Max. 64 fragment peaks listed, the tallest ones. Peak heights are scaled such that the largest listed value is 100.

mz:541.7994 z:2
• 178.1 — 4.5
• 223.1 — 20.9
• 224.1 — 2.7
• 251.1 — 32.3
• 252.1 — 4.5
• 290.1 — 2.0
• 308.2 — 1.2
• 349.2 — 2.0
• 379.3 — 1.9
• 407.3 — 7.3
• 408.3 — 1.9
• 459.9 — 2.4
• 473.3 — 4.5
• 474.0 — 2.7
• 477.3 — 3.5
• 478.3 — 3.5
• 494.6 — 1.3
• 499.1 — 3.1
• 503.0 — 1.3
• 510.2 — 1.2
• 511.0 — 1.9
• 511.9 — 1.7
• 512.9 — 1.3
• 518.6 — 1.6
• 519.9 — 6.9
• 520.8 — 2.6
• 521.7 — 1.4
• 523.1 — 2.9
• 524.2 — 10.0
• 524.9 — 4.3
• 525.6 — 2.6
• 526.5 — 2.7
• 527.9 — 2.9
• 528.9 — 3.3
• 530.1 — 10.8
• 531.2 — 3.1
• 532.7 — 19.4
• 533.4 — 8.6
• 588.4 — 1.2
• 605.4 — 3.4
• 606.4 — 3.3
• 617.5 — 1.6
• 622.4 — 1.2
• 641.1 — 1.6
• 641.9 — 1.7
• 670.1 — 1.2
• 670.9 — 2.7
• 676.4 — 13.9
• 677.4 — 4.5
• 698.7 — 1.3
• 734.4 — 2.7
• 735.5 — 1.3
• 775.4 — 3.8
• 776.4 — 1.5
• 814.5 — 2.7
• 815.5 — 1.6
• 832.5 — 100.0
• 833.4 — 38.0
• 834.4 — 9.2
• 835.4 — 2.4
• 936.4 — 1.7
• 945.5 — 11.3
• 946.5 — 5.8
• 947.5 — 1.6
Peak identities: 349.2 [y3+], 477.3 [y5+], 605.4 [y6+], 676.4 [y7+], 775.4 [y8+], 832.5 [y9+], 945.5 [y10+], 473.3 [y10++], 251.1 [b2+], 407.3 [b4+], 478.3 [b5+], 606.4 [b6+], 734.4 [b8+], 814.5 [y9-H2O+], 223.1 [a2+], 532.7 [p-H2O++], 408.3 [b4+ isotope], 677.4 [y7+ isotope], 735.5 [b8+ isotope], 776.4 [y8+ isotope], 833.4 [y9+ isotope], 946.5 [y10+ isotope]
Plausible peptides:
- HIGVAQGATTK (0.99)
Calculated mass: 1081.5880 Da; Explained intensity: 70%; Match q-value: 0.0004; Stretches of unproven order: G7-A8, T9-K11

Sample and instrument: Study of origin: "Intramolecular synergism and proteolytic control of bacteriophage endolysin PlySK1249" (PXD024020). Species listed for the study: Streptococcus agalactiae FSL S3-026 and Streptococcus dysgalactiae subsp. equisimilis SK1249. Proteins were proteolysed with trypsin. Expect fragment mass errors of up to 0.5 m/z.